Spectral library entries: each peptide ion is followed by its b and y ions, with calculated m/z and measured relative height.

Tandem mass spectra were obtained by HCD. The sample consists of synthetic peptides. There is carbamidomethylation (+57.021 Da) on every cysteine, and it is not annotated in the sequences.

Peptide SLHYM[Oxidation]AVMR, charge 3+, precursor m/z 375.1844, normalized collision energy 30
175.119   87 "y1"
201.123   13 "b2"
203.118   3 "y3++"
306.159   100 "y2"
312.154   23 "y5++"
338.182   43 "b3"
405.228   47 "y3"
462.215   19 "y7++"
476.265   53 "y4"
501.246   25 "b4"
623.300   10 "y5"
648.281   23 "b5"
719.318   10 "b6"
786.364   15 "y6"

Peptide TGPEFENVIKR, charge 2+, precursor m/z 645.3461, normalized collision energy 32
159.076   5 "b2"
175.119   17 "y1"
256.129   6 "b3"
303.214   8 "y2"
379.730   1 "y6++"
385.172   7 "b4"
416.298   9 "y3"
453.264   7 "y7++"
515.366   5 "y4"
517.785   4 "y8++"
532.240   2 "b5"
558.290   3 "b10++"
566.311   100 "y9++"
594.822   38 "y10++"
629.409   20 "y5"
661.283   1 "b6"
758.452   31 "y6"
775.326   1 "b7"
874.394   1 "b8"
905.520   46 "y7"
987.478   1 "b9"
1034.563   16 "y8"
1131.616   8 "y9"
1188.637   2 "y10"

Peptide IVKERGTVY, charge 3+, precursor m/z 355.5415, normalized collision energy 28
182.081   100 "y1"
213.160   23 "b2"
281.150   2 "y2"
342.214   1 "b6++"
392.737   13 "b7++"
426.732   12 "y7++"
442.272   14 "b8++"
476.267   15 "y8++"
595.320   1 "y5"
724.362   6 "y6"
784.468   15 "b7"
852.457   2 "y7"

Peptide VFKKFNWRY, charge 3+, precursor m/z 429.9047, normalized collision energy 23
182.081   2 "y1"
247.144   6 "b2"
457.238   6 "y6++"
521.285   70 "y7++"
524.262   2 "y3"
594.819   100 "y8++"
638.305   2 "y4"
785.373   8 "y5"
913.468   7 "y6"

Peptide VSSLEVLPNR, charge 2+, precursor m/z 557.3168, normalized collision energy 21
175.119   1 "y1"
187.108   21 "b2"
274.140   7 "b3"
289.162   2 "y2"
364.208   4 "y6++"
386.215   100 "y3"
387.224   23 "b4"
420.751   5 "y7++"
464.267   16 "y8++"
499.299   72 "y4"
507.783   7 "y9++"
516.266   32 "b5"
598.367   70 "y5"
615.335   27 "b6"
727.410   73 "y6"
728.419   53 "b7"
825.472   1 "b8"
840.494   18 "y7"
927.526   35 "y8"
1014.558   14 "y9"

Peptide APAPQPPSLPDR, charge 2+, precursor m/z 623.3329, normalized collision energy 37
169.097   29 "b2"
175.119   15 "y1"
240.134   9 "b3"
290.146   1 "y2"
337.187   2 "b4"
342.687   9 "y6++"
387.199   8 "y3"
391.214   52 "y7++"
465.246   4 "b5"
500.283   2 "y4"
503.769   4 "y9++"
562.298   1 "b6"
587.315   5 "y5"
684.367   22 "y6"
746.383   1 "b8"
781.420   100 "y7"
859.467   1 "b9"
909.479   5 "y8"
1006.532   25 "y9"
1077.569   13 "y10"
1174.621   1 "y11"

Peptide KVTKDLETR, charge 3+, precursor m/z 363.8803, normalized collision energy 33
175.119   44 "y1"
276.167   64 "y2"
405.209   53 "y3"
431.735   17 "y7++"
518.293   46 "y4"
633.320   100 "y5"
761.415   30 "y6"

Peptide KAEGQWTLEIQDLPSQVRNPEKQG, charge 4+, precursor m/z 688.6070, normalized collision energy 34
200.139   5 "b2"
204.098   20 "y2"
329.182   11 "b3"
332.193   23 "y3"
350.674   3 "b6++"
386.203   5 "b4"
401.198   8 "b7++"
413.886   10 "y11+++"
457.740   3 "b8++"
514.262   16 "b5"
522.261   8 "b9++"
528.283   4 "y9++"
558.288   14 "y5"
570.304   2 "y15+++"
571.799   9 "y10++"
620.326   100 "y11++"
672.331   14 "y6"
676.868   29 "y12++"
700.341   19 "b6"
700.346   19 "b12++"
734.381   36 "y13++"
789.408   9 "y20+++"
798.410   22 "y14++"
801.389   27 "b7"
828.432   11 "y7"
854.952   12 "y15++"
914.473   22 "b8"
919.474   9 "y16++"
927.501   5 "y8"
976.016   3 "y17++"
1043.516   34 "b9"
1055.559   3 "y9"
1142.591   5 "y10"
1156.600   7 "b10"
1239.644   26 "y11"

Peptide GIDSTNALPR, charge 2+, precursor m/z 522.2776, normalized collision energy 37
171.113   34 "b2"
175.119   13 "y1"
272.172   46 "y2"
286.140   9 "b3"
385.256   17 "y3"
456.293   23 "y4"
570.336   35 "y5"
671.383   28 "y6"
758.416   51 "y7"
873.442   100 "y8"

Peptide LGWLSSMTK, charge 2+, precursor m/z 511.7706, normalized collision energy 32
147.113   8 "y1"
171.113   20 "b2"
248.160   18 "y2"
357.192   32 "b3"
379.201   9 "y3"
426.718   7 "y7++"
455.229   1 "y8++"
466.233   18 "y4"
470.276   3 "b4"
553.265   100 "y5"
666.349   95 "y6"
852.428   37 "y7"
909.450   85 "y8"

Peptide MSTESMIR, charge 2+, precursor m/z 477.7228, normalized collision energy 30
175.119   13 "y1"
219.080   18 "b2"
288.203   5 "y2"
320.127   2 "b3"
368.687   1 "y6++"
419.243   7 "y3"
506.276   53 "y4"
635.318   32 "y5"
736.366   76 "y6"
823.398   100 "y7"